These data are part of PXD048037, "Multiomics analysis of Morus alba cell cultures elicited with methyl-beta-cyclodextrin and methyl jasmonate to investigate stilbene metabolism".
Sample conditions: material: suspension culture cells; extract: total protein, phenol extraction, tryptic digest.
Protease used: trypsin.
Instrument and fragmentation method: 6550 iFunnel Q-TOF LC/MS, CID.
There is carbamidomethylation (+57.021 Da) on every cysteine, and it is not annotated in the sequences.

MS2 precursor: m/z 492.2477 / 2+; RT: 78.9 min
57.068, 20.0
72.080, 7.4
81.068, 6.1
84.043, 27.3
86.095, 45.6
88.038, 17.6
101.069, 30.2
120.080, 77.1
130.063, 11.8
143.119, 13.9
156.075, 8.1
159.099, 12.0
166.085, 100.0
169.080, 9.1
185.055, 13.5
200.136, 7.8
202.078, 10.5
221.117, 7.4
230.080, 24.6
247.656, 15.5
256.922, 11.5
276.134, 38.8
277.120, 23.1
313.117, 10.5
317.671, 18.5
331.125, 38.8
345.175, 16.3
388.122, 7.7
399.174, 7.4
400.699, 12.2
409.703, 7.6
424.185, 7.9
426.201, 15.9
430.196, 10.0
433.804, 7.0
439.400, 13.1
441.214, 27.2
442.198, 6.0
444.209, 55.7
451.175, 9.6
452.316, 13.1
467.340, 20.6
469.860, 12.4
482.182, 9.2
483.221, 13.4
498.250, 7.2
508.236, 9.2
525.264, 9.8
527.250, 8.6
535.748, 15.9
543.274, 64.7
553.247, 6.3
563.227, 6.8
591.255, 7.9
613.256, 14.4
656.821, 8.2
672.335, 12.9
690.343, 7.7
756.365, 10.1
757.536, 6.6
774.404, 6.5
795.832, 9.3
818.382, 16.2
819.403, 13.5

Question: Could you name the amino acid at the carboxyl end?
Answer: Phenylalanine, i.e. F.

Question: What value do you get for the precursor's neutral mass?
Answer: Evaluating 2 × (m/z − 1.00728) gives 982.481 Da.

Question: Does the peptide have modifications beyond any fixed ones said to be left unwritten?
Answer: Negative.

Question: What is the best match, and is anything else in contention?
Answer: DNTLVFQF
P(correct): 99%

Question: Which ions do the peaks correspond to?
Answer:
- 166.085: y1 +F
- 441.214: y3 +FQ
- 230.080: b2 +DN
- 331.125: b3 +T
- 444.209: b4 +L
- 543.274: b5 +V
- 690.343: b6 +F
- 276.134: y2-H2O
- 277.120: y2-NH3
- 424.185: y3-NH3
- 313.117: b3-H2O
- 426.201: b4-H2O
- 525.264: b5-H2O
- 672.335: b6-H2O
- 88.038: a1
- 72.080: V immonium
- 84.043: Q-NH3 immonium
- 86.095: L/I immonium
- 120.080: F immonium

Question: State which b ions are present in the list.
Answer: b2, b3, b4, b5 and b6.